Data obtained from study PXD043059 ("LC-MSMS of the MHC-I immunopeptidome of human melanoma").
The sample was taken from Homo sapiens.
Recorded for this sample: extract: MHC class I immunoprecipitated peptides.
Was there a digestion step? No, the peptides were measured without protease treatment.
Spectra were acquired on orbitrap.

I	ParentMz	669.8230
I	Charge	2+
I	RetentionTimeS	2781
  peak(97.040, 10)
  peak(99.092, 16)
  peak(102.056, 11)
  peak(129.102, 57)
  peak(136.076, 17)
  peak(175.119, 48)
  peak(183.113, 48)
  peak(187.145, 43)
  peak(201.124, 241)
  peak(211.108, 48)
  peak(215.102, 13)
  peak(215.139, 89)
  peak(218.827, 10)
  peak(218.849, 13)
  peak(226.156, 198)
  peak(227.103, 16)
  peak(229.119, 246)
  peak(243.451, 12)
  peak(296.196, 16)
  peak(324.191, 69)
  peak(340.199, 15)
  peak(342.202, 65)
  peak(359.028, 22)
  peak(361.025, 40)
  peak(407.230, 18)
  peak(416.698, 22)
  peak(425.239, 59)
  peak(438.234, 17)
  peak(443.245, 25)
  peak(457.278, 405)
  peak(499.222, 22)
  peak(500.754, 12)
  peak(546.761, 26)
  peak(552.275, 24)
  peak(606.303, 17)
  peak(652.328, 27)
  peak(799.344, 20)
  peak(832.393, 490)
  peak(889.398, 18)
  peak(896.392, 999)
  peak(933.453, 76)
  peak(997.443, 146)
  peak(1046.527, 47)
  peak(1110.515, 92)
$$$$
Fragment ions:
102.056 → a1
136.076 → immonium Y
175.119 → y1
187.145 → int. LT-CO
201.124 → a2
211.108 → b2-H2O
215.139 → int. LT
227.103 → int. PE
229.119 → b2
324.191 → b3-H2O
342.202 → b3
425.239 → b4-H2O
443.245 → b4
499.222 → y8^2
546.761 → y9-H2O^2
606.303 → y5-CH4SO
799.344 → y6
832.393 → b7
896.392 → y7
997.443 → y8
1046.527 → y9-CH4SO
1110.515 → y9
Top candidate: EVLTPEYM[Oxidation]GQR
Conf.: firm, 99%
Calculated mass: 1337.6286 Da
Error: +2.2 ppm
Intensity explained: 72%
Bonds covered: 6 of 10
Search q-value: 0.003
Organism: Homo sapiens
Residues the ladder does not order: E1-V2, E6-Y7, M8-Q10